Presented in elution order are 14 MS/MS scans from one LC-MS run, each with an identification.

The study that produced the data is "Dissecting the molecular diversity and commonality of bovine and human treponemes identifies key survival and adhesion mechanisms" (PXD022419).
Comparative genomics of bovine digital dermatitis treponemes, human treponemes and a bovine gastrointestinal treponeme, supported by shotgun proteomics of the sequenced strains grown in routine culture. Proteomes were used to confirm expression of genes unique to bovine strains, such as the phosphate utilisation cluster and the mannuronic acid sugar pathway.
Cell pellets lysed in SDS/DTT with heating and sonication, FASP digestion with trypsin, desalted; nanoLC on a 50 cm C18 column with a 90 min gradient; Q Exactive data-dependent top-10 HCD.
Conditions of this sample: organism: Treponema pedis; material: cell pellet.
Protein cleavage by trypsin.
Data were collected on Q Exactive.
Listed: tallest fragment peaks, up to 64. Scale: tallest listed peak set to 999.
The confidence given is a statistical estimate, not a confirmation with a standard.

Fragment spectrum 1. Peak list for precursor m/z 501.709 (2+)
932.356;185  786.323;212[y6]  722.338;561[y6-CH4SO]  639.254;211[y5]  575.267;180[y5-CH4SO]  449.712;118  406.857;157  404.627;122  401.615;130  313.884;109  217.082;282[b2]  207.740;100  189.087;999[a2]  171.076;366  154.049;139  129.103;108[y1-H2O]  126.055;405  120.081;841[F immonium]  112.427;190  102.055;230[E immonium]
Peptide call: SEFSEM[Oxidation]EK, probable
Chemical formula: C41H63N9O18S
Monoisotopic mass: 1001.4012 Da
Observed mass: 1001.403 Da

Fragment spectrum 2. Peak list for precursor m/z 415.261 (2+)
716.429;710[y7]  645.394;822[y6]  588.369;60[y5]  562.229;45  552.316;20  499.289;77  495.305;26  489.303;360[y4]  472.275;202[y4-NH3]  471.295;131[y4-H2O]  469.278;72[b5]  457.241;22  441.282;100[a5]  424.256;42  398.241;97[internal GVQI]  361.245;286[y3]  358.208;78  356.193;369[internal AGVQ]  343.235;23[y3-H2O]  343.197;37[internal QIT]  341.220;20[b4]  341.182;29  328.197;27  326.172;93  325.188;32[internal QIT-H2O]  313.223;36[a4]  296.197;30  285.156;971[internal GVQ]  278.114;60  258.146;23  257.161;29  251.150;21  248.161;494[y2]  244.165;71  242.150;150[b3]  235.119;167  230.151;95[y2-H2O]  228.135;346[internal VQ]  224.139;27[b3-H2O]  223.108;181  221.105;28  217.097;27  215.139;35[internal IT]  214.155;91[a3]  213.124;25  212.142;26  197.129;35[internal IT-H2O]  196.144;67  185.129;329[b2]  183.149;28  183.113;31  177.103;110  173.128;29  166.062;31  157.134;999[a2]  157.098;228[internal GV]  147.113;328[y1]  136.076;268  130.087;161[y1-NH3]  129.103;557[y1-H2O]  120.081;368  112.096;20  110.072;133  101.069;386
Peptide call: LAGVQITK, secure
Chemical formula: C37H68N10O11
Monoisotopic mass: 828.5069 Da
Observed mass: 828.507 Da

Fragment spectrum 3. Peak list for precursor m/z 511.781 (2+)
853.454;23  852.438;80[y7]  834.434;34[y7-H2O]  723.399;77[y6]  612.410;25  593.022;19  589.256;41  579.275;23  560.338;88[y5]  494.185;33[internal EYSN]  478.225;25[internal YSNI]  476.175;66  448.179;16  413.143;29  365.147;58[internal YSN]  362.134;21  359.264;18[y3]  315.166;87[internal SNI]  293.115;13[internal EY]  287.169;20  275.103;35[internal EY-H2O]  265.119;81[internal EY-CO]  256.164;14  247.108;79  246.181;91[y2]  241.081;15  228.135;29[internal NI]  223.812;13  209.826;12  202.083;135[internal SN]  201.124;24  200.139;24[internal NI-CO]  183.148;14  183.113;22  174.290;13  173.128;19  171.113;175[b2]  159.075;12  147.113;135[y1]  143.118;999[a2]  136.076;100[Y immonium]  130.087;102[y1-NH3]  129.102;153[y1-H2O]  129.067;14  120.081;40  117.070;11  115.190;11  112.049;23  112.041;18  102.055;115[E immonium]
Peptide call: GIEYSNIVK, secure
Chemical formula: C46H75N11O15
Monoisotopic mass: 1021.5444 Da
Observed mass: 1021.547 Da

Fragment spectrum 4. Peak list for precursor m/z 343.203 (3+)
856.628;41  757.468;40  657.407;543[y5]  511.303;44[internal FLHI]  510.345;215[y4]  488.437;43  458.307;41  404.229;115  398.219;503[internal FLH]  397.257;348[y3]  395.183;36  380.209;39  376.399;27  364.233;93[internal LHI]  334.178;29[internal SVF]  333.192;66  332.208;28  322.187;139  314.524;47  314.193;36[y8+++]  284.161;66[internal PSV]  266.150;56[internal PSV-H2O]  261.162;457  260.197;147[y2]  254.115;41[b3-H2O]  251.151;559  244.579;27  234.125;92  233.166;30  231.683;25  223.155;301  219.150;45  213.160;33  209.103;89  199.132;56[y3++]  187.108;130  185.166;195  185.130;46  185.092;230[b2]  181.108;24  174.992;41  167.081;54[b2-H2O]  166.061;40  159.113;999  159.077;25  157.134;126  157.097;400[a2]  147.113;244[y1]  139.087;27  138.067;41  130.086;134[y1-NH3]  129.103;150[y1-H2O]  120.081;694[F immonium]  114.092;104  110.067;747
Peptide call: SPSVFLHIK, secure
Chemical formula: C49H78N12O12
Monoisotopic mass: 1026.5862 Da
Observed mass: 1026.587 Da

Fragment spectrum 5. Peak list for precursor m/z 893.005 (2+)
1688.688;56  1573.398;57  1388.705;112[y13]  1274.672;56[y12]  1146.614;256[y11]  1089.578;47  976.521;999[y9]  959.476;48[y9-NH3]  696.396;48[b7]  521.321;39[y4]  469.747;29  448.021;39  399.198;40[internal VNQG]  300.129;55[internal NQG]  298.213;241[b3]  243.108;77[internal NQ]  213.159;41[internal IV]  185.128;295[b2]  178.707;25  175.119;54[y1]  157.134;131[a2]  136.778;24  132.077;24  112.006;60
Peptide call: AIIVNQGIPGTAEAFKR, secure
Chemical formula: C80H133N23O23
Monoisotopic mass: 1783.9945 Da
Observed mass: 1783.995 Da

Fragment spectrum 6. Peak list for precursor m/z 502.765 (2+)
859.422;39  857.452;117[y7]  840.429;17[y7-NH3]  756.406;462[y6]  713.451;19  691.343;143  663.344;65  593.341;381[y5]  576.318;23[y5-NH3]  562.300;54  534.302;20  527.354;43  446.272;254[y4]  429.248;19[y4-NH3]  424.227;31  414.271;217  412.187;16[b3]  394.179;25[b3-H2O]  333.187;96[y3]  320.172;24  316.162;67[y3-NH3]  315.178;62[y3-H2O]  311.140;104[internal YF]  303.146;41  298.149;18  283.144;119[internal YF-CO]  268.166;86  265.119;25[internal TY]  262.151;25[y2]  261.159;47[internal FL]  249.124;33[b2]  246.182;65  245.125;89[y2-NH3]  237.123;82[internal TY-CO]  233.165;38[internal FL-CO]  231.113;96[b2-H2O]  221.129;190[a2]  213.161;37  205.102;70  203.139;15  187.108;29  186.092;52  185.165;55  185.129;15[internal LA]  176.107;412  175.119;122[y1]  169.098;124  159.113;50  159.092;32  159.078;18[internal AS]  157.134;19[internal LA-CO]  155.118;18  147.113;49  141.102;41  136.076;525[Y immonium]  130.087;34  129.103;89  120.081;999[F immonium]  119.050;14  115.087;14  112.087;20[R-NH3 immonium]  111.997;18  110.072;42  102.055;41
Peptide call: FTYFLASR, secure
Chemical formula: C49H69N11O12
Monoisotopic mass: 1003.5127 Da
Observed mass: 1003.515 Da

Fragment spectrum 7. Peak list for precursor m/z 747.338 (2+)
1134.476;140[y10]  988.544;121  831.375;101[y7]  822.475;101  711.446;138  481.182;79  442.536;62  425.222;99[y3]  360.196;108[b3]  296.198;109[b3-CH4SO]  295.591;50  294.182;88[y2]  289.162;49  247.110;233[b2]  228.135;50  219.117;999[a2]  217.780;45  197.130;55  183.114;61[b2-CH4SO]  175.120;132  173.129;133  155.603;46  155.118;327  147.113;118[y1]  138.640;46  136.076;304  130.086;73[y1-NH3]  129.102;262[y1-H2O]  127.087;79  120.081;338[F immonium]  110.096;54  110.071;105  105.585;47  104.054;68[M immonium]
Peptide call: M[Oxidation]VIDSTGFSDMFK, secure
Chemical formula: C65H100N14O22S2
Monoisotopic mass: 1492.6578 Da
Observed mass: 1492.661 Da

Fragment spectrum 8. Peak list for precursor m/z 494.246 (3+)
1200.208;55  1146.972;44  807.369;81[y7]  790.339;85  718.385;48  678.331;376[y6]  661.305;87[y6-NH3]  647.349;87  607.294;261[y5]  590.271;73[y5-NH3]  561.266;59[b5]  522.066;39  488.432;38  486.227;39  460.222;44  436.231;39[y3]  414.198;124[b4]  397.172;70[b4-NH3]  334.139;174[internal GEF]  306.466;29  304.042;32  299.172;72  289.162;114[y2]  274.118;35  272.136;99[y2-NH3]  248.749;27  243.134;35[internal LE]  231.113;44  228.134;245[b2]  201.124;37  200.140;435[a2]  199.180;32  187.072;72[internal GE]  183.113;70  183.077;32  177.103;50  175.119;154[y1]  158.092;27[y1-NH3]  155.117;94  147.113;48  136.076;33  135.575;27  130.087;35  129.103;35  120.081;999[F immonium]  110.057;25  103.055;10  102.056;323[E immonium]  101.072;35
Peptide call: NLGEFLEANGFNR, secure
Chemical formula: C65H97N19O21
Monoisotopic mass: 1479.7106 Da
Observed mass: 1479.716 Da

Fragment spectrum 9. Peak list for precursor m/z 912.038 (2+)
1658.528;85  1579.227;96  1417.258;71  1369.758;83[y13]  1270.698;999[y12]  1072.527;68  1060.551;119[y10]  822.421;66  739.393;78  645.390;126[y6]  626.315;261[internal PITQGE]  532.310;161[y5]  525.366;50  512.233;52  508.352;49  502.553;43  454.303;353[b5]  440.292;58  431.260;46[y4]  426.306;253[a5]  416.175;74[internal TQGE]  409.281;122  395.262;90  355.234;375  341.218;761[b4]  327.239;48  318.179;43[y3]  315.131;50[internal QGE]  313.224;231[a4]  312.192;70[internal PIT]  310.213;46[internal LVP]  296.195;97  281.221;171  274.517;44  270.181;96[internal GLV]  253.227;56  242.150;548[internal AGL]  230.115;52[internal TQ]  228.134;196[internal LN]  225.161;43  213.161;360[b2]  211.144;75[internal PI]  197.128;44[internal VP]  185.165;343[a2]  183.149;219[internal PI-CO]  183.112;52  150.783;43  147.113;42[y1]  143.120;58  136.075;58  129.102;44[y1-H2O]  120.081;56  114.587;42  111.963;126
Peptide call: LVAGLVPITQGEITLNGK, secure
Chemical formula: C82H143N21O25
Monoisotopic mass: 1822.0564 Da
Observed mass: 1822.061 Da

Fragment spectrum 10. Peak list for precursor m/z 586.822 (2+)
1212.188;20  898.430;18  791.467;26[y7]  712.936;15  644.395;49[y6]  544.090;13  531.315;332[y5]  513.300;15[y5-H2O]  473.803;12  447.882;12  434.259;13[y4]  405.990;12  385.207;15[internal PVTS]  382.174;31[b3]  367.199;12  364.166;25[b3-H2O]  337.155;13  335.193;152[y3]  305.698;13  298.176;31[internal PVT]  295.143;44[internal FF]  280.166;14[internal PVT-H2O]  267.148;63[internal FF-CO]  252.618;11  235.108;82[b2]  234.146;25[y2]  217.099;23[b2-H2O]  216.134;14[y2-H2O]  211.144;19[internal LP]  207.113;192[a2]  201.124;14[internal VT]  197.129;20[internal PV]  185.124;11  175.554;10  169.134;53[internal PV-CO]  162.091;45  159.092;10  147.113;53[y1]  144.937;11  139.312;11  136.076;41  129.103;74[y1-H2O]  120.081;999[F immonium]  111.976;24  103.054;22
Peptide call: FSFFLPVTSK, secure
Chemical formula: C59H85N11O14
Monoisotopic mass: 1171.6277 Da
Observed mass: 1171.629 Da

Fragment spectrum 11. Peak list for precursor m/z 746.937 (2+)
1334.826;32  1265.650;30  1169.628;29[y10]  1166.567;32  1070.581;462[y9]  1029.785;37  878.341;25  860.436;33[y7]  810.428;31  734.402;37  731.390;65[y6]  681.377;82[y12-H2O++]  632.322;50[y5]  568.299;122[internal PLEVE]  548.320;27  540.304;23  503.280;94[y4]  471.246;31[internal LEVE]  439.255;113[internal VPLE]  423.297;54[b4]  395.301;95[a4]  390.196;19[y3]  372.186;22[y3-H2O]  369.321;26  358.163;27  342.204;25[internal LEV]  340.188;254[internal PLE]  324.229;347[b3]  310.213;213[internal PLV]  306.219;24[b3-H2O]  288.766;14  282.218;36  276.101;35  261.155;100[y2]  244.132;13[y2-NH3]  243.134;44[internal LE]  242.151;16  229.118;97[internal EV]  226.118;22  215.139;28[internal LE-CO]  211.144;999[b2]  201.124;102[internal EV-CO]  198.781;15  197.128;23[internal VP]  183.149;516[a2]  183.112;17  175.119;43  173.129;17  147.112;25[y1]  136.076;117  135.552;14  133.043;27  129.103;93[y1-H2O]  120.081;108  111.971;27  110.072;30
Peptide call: LPLVPLEVELENK, secure
Chemical formula: C69H117N15O21
Monoisotopic mass: 1491.8548 Da
Observed mass: 1491.859 Da

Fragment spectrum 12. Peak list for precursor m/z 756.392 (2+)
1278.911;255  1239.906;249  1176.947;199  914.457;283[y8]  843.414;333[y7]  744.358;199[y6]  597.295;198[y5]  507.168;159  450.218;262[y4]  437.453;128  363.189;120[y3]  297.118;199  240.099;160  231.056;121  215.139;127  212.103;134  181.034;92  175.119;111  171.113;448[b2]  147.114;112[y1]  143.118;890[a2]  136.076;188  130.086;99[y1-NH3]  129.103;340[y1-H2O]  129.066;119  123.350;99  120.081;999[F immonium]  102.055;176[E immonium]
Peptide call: GLEQGLAVFFSSEK, secure
Chemical formula: C69H106N16O22
Monoisotopic mass: 1510.7668 Da
Observed mass: 1510.769 Da

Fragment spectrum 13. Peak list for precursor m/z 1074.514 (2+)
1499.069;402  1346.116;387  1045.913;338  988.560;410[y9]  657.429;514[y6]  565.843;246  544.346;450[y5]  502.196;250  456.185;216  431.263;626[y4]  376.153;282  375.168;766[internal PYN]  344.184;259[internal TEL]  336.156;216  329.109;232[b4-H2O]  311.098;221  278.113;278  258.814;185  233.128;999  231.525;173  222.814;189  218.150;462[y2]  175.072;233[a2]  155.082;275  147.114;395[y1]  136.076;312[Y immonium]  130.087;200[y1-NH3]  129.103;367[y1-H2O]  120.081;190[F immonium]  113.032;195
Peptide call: DSSGPYNYEFTTELINVAK, probable
Chemical formula: C96H142N22O34
Monoisotopic mass: 2147.0059 Da
Observed mass: 2147.013 Da

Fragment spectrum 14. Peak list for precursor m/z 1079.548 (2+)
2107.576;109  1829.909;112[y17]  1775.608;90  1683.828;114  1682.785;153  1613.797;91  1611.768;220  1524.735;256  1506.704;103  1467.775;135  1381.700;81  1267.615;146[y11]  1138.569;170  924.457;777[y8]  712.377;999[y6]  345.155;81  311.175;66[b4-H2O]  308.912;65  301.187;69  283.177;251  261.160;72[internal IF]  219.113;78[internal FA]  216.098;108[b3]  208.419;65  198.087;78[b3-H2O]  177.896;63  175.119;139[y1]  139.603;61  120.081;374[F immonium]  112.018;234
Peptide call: GGTIFASGSLETLPDGYGFLR, probable
Chemical formula: C98H148N24O31
Monoisotopic mass: 2157.0742 Da
Observed mass: 2157.081 Da